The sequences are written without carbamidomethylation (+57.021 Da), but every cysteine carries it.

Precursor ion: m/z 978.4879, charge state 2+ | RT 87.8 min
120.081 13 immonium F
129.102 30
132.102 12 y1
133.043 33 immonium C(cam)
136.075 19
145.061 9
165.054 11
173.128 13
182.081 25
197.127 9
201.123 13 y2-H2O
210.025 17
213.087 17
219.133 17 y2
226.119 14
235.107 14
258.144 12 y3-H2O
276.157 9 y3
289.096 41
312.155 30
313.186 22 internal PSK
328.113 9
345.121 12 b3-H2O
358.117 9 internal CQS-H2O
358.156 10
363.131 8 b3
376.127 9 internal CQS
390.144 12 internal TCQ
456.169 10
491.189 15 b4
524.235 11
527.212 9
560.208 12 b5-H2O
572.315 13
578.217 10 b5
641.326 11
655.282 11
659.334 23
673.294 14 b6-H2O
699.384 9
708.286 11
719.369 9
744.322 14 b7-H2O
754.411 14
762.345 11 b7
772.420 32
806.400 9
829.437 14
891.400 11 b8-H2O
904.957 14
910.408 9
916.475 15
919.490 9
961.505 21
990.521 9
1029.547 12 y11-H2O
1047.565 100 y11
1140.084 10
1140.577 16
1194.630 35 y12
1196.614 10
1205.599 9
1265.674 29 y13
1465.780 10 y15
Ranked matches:
  TTCQSIAFPSKTSASIGSL (99%)
Theoretical neutral mass: 1954.9670 Da | Intensity explained: 44% | Bonds covered: 9 of 18 | From protein: Myelin proteolipid protein (PLP1, P60201) | Taxon: Homo sapiens

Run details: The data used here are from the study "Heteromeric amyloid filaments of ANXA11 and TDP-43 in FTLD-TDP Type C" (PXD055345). Derived from Homo sapiens. Protein digestion was performed with chymotrypsin. How were the spectra acquired? On Q Exactive Plus, using HCD.